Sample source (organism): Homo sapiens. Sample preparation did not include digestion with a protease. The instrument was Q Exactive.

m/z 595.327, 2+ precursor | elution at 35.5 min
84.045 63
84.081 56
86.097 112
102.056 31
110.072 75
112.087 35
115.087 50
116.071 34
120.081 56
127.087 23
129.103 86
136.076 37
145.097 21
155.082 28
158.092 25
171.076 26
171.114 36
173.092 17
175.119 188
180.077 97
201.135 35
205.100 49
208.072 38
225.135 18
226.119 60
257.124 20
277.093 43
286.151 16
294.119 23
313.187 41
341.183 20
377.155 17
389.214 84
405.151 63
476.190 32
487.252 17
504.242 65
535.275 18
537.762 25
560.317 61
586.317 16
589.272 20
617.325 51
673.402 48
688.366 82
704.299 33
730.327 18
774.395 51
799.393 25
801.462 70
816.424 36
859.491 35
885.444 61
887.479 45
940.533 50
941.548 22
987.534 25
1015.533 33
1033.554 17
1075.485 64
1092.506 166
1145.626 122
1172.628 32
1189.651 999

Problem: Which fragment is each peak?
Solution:
- 175.119: y1
- 560.317: y5
- 673.402: y6
- 801.462: y7
- 774.395: b7
- 887.479: b8
- 1015.533: b9
- 158.092: y1-NH3
- 286.151: y2-NH3
- 940.533: y8-NH3
- 205.100: a2
- 586.317: p-H2O²⁺
- 1189.651: p
- 84.045: immonium Q-NH3
- 86.097: immonium L/I
- 112.087: immonium R-NH3

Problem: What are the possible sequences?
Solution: TMRQLGSLQR, very strong